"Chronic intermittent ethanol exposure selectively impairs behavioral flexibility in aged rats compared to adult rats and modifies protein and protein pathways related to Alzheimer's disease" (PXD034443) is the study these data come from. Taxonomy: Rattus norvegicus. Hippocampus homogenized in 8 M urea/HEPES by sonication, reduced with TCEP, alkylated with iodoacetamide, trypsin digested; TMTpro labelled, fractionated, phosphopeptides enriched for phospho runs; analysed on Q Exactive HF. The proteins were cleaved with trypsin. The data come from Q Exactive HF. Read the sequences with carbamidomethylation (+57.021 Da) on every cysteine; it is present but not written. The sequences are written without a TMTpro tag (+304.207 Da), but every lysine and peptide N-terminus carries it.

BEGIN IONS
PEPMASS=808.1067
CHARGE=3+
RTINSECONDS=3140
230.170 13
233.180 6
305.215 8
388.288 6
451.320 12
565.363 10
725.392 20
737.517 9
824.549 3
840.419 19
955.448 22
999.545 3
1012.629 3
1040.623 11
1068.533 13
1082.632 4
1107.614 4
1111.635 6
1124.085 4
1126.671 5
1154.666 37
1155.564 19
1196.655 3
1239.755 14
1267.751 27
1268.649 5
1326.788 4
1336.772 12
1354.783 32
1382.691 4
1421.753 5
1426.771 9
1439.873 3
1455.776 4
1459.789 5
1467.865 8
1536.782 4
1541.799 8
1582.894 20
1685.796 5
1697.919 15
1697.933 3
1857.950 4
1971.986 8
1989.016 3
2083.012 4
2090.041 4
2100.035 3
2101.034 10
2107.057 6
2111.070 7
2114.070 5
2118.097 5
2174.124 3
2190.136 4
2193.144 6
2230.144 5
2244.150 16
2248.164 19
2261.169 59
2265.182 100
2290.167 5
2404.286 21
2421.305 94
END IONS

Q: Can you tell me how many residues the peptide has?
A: A total of 13 residues.

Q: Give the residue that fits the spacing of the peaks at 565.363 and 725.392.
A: The observed gap, 160.029, agrees with the residue mass of cysteine (C) with carbamidomethylation, 160.031.

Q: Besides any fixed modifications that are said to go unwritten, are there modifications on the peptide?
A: No, nothing to report.

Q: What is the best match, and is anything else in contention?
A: KSSENLSLDDCNK (very strong, 99%)

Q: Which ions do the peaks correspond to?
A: 305.22 [whole tag] | 451.32 [y1] | 565.36 [y2] | 725.39 [y3] | 737.52 [b1] | 824.55 [b2] | 840.42 [y4] | 955.45 [y5] | 1012.63 [a4] | 1040.62 [b4] | 1068.53 [y6] | 1126.67 [a5] | 1154.67 [b5] | 1155.56 [y7] | 1239.76 [a6] | 1267.75 [b6] | 1268.65 [y8] | 1326.79 [a7] | 1336.77 [b7-H2O] | 1354.78 [b7] | 1382.69 [y9] | 1439.87 [a8] | 1467.87 [b8] | 1582.89 [b9] | 1685.80 [y12] | 1697.92 [b10] | 1857.95 [b11] | 1971.99 [b12]

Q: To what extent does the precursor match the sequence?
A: The theoretical value, m/z 808.1070, yields a relative error of -0.4 ppm.